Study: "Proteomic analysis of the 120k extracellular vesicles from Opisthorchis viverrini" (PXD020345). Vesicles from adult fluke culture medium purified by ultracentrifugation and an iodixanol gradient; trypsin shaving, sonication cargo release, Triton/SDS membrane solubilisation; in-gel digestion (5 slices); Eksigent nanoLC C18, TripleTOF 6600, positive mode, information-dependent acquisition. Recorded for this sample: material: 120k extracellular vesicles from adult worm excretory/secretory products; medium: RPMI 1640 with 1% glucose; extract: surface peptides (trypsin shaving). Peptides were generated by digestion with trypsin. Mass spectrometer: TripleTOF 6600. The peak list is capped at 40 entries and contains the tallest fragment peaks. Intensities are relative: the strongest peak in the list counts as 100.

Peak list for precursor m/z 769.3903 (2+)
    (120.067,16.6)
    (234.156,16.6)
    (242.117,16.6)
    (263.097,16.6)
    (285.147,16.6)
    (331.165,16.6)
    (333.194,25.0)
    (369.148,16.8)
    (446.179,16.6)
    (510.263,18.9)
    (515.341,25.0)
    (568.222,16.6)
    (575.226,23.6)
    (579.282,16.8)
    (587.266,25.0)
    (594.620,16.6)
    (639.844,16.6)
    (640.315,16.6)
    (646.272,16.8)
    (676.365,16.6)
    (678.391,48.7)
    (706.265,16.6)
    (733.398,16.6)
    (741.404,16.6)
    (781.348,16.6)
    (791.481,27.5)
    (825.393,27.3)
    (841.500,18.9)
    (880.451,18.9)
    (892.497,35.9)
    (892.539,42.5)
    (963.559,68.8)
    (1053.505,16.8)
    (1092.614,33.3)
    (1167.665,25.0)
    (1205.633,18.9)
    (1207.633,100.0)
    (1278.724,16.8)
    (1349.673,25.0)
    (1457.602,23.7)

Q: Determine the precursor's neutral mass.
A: 1536.766 Da, where the mass equals 2 times (m/z − 1.00728).

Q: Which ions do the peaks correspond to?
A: 515.341: y4, 678.391: y5, 791.481: y6, 892.539: y7, 963.559: y8, 1092.614: y9, 1207.633: y10, 639.844: y11²⁺, 331.165: b4, 575.226: b6, 646.272: b7, 242.117: b3-H2O

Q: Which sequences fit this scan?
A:
1. TSAADEATLYNLLR - high

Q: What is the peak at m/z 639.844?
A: At m/z 639.844: y11²⁺, corresponding to the last 11 residues (ADEATLYNLLR), charge 2+.

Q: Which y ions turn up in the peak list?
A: y4, y5, y6, y7, y8, y9, y10 and y11.